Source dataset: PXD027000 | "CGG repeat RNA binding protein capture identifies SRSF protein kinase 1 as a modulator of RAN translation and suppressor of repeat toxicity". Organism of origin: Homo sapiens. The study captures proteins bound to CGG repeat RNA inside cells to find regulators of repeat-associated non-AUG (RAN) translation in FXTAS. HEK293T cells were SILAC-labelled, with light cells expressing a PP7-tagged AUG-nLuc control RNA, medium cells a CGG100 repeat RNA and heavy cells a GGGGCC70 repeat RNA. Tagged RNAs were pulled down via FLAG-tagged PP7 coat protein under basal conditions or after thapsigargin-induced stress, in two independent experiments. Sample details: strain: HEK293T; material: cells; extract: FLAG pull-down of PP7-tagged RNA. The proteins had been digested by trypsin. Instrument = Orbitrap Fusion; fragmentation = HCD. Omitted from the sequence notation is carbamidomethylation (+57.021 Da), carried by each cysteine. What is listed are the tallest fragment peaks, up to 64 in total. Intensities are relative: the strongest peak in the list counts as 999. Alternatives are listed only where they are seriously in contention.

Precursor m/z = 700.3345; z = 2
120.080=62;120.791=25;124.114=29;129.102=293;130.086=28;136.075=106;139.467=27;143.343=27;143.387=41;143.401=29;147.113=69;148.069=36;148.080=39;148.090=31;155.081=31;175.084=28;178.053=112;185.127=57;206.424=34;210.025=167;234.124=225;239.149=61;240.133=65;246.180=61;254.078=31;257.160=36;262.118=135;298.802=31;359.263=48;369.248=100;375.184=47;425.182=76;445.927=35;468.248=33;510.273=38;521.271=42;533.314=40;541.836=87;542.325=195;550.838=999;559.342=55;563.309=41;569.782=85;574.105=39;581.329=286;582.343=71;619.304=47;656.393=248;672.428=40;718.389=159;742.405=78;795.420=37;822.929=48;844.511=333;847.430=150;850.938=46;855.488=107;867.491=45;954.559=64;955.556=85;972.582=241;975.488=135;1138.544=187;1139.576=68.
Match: NFYQEHPDLAR(+10.01) (99%)
Modified residues: a heavy SILAC label on R11
Elemental formula: C56[13C]6H88N14[15N]4O19
Share of listed intensity explained: 28%
Protein: Probable ATP-dependent RNA helicase DDX5 (DDX5, P17844)
Position in protein: 57-67
Labelled peaks: 120.080 immonium F; 136.075 immonium Y; 185.127 y1; 234.124 a2; 262.118 b2; 369.248 y3; 425.182 b3; 569.782 y9++; 581.329 y5; 718.389 y6; 847.430 y7; 975.488 y8; 1138.544 y9